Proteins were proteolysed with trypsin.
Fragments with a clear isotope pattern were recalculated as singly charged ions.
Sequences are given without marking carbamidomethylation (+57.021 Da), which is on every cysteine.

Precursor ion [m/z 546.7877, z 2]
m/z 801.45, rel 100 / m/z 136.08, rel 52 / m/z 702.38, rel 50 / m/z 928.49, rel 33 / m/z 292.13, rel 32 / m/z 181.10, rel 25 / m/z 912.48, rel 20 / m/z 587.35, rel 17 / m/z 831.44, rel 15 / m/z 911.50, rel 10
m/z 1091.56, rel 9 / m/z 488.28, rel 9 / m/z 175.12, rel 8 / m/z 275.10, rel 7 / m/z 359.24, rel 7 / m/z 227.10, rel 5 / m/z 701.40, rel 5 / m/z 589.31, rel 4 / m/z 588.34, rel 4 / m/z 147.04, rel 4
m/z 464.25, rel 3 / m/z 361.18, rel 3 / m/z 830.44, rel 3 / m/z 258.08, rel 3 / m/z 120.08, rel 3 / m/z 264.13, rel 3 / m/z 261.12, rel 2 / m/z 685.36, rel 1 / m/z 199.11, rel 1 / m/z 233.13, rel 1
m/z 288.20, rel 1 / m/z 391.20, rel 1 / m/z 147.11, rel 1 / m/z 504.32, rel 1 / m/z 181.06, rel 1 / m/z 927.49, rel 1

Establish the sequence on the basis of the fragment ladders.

For the precursor at m/z 546.7877 in charge state 2+, the neutral mass is 1091.561 Da.

Start at 19.018 (water plus a proton) and follow the y series from the C-terminus:
y1 175.12: +156.10 = R
y2 288.20: +113.08 = L/I
y3 359.24: +71.04 = A
y4 488.28: +129.04 = E
y5 587.35: +99.07 = V
y6 702.38: +115.03 = D
y7 801.45: +99.07 = V
Taking the last y ion from MH+ leaves 291.12 = maybe Q + Y; order not shown

b ions, from the N-terminus, starting at a proton (1.007):
b2 292.13: +291.12 = maybe Q + Y; order not shown
b3 391.20: +99.07 = V

These singly charged ions give only part of the sequence: [gap 291.12]VDVEALR. L = Leu or Ile.

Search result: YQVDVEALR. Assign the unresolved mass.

291.12 Da is YQ, whose residues add up to 291.122.
Whole peptide: calculated 1091.561 Da, measured 1091.561.

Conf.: 0.99
Peak identities: [(801.45, "y7"), (136.08, "imm Y"), (702.38, "y6"), (292.13, "b2"), (912.48, "y8-17"), (587.35, "y5"), (911.50, "y8-18"), (488.28, "y4"), (175.12, "y1"), (275.10, "b2-17"), (359.24, "y3"), (264.13, "a2"), (288.20, "y2"), (391.20, "b3")]